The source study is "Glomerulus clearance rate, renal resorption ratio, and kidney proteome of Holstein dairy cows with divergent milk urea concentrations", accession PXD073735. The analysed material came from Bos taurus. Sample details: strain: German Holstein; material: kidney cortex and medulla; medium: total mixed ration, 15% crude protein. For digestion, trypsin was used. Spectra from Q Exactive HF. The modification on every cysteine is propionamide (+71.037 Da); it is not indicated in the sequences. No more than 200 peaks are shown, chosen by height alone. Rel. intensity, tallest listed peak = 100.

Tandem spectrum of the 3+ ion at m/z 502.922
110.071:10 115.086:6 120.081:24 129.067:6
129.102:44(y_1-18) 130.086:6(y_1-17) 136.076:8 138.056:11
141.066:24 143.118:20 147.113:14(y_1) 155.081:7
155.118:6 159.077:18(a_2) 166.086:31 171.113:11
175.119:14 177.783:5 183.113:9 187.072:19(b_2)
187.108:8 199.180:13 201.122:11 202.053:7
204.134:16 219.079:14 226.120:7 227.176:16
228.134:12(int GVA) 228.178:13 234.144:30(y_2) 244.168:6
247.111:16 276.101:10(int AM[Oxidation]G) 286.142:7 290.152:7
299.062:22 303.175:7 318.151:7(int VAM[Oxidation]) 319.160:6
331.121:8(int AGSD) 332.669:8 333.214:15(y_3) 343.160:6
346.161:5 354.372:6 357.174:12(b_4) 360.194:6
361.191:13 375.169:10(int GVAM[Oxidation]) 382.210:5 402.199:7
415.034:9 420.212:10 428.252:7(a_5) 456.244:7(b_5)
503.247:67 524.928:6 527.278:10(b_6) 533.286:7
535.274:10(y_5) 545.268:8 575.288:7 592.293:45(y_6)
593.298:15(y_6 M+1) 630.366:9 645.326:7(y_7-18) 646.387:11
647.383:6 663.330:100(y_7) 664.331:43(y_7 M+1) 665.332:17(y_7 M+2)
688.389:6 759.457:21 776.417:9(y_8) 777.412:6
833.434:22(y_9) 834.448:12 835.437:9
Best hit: ADIGVAM[Oxidation]GIAGSDVSK, probability 0.99
Modifications: oxidation on M7 | Formula: C62H107N17O24S | Calculated monoisotopic mass: 1505.7396 Da | Cleavages seen: 12 of 15 | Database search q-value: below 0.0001 | Order not shown by the fragments: A1-D2, I3-G4, S12-D13